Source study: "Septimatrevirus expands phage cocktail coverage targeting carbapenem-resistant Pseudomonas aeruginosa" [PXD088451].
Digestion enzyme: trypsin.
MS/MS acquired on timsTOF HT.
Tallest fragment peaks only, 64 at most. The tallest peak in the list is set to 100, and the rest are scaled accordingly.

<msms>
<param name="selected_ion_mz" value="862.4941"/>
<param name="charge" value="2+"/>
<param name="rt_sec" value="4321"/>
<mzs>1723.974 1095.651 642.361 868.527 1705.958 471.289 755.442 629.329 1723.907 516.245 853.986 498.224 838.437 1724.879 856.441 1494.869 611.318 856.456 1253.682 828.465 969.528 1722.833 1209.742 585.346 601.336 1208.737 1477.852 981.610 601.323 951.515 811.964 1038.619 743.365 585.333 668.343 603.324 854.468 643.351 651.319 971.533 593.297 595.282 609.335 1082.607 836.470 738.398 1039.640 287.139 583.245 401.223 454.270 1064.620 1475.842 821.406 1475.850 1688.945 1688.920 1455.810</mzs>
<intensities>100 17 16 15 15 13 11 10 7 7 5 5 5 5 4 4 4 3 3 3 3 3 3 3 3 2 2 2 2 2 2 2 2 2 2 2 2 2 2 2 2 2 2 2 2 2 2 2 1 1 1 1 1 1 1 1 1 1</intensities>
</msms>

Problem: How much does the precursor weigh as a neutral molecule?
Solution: 1722.974 Da = 2 × (m/z − 1.00728).

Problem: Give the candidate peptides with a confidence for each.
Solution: TQGTQLGGIILGNPNLK
Certainty: 99%

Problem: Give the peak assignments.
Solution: 471.289 -> y4, 585.333 -> y5 +N, 642.361 -> y6 +G, 755.442 -> y7 +L, 868.527 -> y8 +I, 981.610 -> y9 +I, 1038.619 -> y10 +G, 1095.651 -> y11 +G, 1208.737 -> y12 +L, 1494.869 -> y15 +GTQ, 811.964 -> y16 2+ +Q, 287.139 -> b3 +TQG, 516.245 -> b5 +TQ, 629.329 -> b6 +L, 743.365 -> b8 +GG, 856.456 -> b9 +I, 969.528 -> b10 +I, 1082.607 -> b11 +L, 1253.682 -> b13 +GN, 454.270 -> y4-NH3, 1477.852 -> y15-NH3, 498.224 -> b5-H2O, 611.318 -> b6-H2O, 668.343 -> b7-H2O, 838.437 -> b9-H2O, 951.515 -> b10-H2O, 1064.620 -> b11-H2O, 853.986 -> prec-NH3 2+, 1723.974 -> prec, 1209.742 -> y12 iso1